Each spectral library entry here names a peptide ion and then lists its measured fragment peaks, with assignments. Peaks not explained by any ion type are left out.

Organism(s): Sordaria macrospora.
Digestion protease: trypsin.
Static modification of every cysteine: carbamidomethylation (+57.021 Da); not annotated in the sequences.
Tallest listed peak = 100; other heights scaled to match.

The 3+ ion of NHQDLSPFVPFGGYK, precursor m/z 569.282
• 129.102 [5] = y1-18
• 130.086 [2] = y1-17
• 136.076 [3] = Imm-Y
• 147.113 [4] = y1
• 173.128 [1] = internal-LS-28
• 201.123 [1] = internal-LS
• 217.133 [19] = internal-PF-28
• 235.082 [3] = b2-17
• 245.128 [18] = internal-PF
• 252.109 [12] = b2
• 302.149 [2] = internal-PFG
• 310.175 [2] = y2
• 339.154 [2] = b6-18(2+)
• 344.195 [4] = internal-PFV
• 359.172 [4] = internal-PFGG
• 363.141 [1] = b3-17
• 367.197 [3] = y3
• 380.166 [5] = b3
• 396.686 [1] = b7(2+)
• 424.218 [13] = y4
• 478.164 [4] = b4-17
• 495.190 [11] = b4
• 506.268 [1] = y9(2+)
• 522.232 [6] = internal-PFGGY
• 571.286 [14] = y5
• 580.283 [2] = a5
• 591.252 [3] = b5-17
• 608.279 [10] = b5
• 668.339 [100] = y6
• 677.299 [28] = b6-18
• 695.307 [22] = b6
• 767.406 [17] = y7
• 911.433 [3] = a8
• 914.473 [10] = y8
• 921.417 [1] = b8-18
• 922.407 [1] = b8-17
• 939.429 [15] = b8
• 1011.524 [6] = y9
Reliability: firm

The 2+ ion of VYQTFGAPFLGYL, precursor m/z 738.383
• 120.081 [6] = Imm-F
• 132.102 [6] = y1
• 136.076 [100] = Imm-Y
• 193.097 [28] = internal-GY-28
• 212.103 [4] = internal-QT-18
• 221.092 [14] = internal-GY
• 230.114 [3] = internal-QT
• 235.144 [9] = a2
• 245.128 [20] = b2-18
• 249.124 [2] = internal-TF
• 263.139 [7] = b2
• 276.134 [2] = internal-FGA
• 292.129 [9] = internal-YQ
• 295.165 [18] = y2
• 306.145 [2] = internal-TFG
• 318.181 [2] = internal-FLG
• 334.176 [6] = y3-18
• 352.187 [4] = y3
• 358.212 [13] = internal-PFL
• 359.170 [5] = internal-QTF-18
• 373.187 [2] = b3-18
• 377.183 [3] = internal-QTF
• 391.196 [5] = b3
• 393.179 [3] = internal-YQT
• 415.233 [9] = internal-PFLG
• 465.271 [3] = y4
• 474.232 [3] = b4-18
• 492.246 [4] = b4
• 578.300 [9] = internal-PFLGY
• 621.305 [5] = b5-18
• 639.314 [2] = b5
• 678.329 [2] = b6-18
• 709.391 [17] = y6
• 749.361 [11] = b7-18
• 750.350 [2] = b7-17
• 767.372 [9] = b7
• 864.419 [1] = b8
• 993.472 [3] = b9-18
• 1011.499 [6] = b9
• 1181.601 [2] = b11
Reliability: firm

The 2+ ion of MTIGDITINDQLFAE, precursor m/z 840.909
• 120.078 [100] = Imm-F
• 130.050 [6] = y1-18
• 148.060 [48] = y1
• 187.143 [5] = internal-TI-28
• 197.128 [5] = internal-TI-18
• 215.085 [7] = b2-18
• 215.139 [6] = internal-TI
• 219.094 [44] = y2
• 233.095 [6] = b2
• 242.151 [5] = internal-QL
• 261.159 [5] = internal-LF
• 286.140 [7] = internal-IGD
• 328.168 [10] = b3-18
• 358.136 [11] = internal-NDQ
• 366.164 [9] = y3
• 500.213 [6] = b5-18
• 518.229 [8] = b5
• 631.304 [16] = b6
• 714.342 [15] = b7-18
• 732.356 [8] = b7
• 1202.554 [13] = b11
Reliability: firm

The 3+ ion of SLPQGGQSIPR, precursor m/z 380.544
• 84.045 [14] = Imm-Q-17
• 86.097 [41] = Imm-L/I
• 101.071 [5] = Imm-Q
• 136.589 [3] = y2(2+)
• 158.092 [2] = y1-17
• 173.128 [100] = a2
• 175.119 [14] = y1
• 186.087 [1] = internal-QG
• 198.123 [7] = internal-PQ-28
• 201.123 [16] = b2
• 226.118 [25] = internal-PQ
• 243.109 [3] = internal-QGG
• 254.159 [1] = y2-18
• 255.145 [13] = y2-17
• 272.171 [66] = y2
• 283.140 [5] = internal-PQG
• 340.161 [6] = internal-PQGG
• 385.255 [7] = y3
• 412.722 [5] = y8-18(2+)
• 461.738 [3] = y9-17(2+)
• 468.220 [6] = internal-PQGGQ
• 472.287 [34] = y4
• 555.249 [5] = internal-PQGGQS
• 583.315 [4] = y5-17
• 600.341 [3] = y5
• 657.360 [3] = y6
• 697.362 [3] = y7-17
• 714.389 [40] = y7
• 824.435 [2] = y8-18
• 825.417 [10] = y8-17
• 842.446 [15] = y8
• 939.490 [5] = y9
Reliability: firm